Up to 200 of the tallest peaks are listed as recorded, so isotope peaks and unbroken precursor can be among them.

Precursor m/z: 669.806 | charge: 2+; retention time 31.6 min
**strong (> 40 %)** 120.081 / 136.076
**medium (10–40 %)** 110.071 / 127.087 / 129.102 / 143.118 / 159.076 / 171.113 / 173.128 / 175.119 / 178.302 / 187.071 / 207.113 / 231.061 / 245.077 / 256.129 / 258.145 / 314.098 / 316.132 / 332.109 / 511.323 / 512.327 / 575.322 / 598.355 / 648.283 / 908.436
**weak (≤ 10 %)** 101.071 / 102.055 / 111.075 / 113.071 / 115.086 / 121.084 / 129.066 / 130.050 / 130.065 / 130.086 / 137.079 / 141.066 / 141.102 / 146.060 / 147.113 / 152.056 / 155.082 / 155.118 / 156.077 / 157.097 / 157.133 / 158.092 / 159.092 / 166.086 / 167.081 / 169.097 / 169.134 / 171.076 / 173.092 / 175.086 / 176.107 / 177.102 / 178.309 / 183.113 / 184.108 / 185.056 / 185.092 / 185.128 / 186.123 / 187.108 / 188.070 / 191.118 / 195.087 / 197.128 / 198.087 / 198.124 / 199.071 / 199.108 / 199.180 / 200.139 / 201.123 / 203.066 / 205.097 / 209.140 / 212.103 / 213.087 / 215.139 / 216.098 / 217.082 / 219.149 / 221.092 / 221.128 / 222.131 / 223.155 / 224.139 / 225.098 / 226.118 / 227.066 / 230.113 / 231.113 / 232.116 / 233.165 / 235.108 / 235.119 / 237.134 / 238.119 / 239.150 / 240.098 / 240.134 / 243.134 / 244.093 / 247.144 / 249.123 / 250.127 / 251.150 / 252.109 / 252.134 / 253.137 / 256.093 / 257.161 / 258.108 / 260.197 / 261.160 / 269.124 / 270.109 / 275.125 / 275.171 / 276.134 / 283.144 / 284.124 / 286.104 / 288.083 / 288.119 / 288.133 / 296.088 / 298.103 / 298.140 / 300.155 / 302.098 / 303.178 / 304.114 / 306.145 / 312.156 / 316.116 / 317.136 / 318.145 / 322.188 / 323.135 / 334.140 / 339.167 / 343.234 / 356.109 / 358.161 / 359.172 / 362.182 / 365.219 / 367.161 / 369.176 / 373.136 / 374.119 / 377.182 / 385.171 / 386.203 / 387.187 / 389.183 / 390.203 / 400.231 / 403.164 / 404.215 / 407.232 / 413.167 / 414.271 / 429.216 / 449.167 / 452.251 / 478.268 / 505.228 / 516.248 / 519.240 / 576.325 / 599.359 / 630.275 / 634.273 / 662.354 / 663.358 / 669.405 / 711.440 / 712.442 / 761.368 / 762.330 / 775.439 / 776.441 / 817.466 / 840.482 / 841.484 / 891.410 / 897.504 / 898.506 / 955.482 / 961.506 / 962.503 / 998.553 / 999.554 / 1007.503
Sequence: DDTVFLEDEQK (0.99)
Calculated mass: 1337.5987 Da
Bond coverage: 9 of 10
Organism: Scylla paramamosain
Neutral mass: 1337.597 Da
Order not shown by the fragments: none
Peak assignments: 147.113 [y1], 275.171 [y2], 404.215 [y3], 519.240 [y4], 648.283 [y5], 761.368 [y6], 908.436 [y7], 1007.503 [y8], 231.061 [b2], 332.109 [b3], 129.102 [y1-H2O], 130.086 [y1-NH3], 257.161 [y2-H2O], 258.145 [y2-NH3], 386.203 [y3-H2O], 387.187 [y3-NH3], 630.275 [y5-H2O], 316.132 [y5-NH3^2], 891.410 [y7-NH3], 314.098 [b3-H2O], 413.167 [b4-H2O], 203.066 [a2], 304.114 [a3], 356.109 [int EDE-H2O], 358.161 [int LED], 373.136 [int DEQ], 374.119 [int EDE], 390.203 [int FLE], 505.228 [int FLED], 101.071 [imm(Q)], 102.055 [imm(E)], 120.081 [imm(F)], 121.084 [imm(F) 13C]
Further peaks fit a co-eluting peptide: GAFTGEISPAM(ox)IK, 2+, precursor 669.34. Ions: 129.066 [b2], 260.197 [y2], 276.134 [b3], 377.182 [b4], 407.232 [y3], 478.268 [y4], 575.322 [y5], 662.354 [y6], 775.439 [y7], 961.506 [y9]

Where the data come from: Origin (species): Scylla paramamosain. The digest was prepared with trypsin. Instrument and fragmentation method: Orbitrap Fusion Lumos, HCD.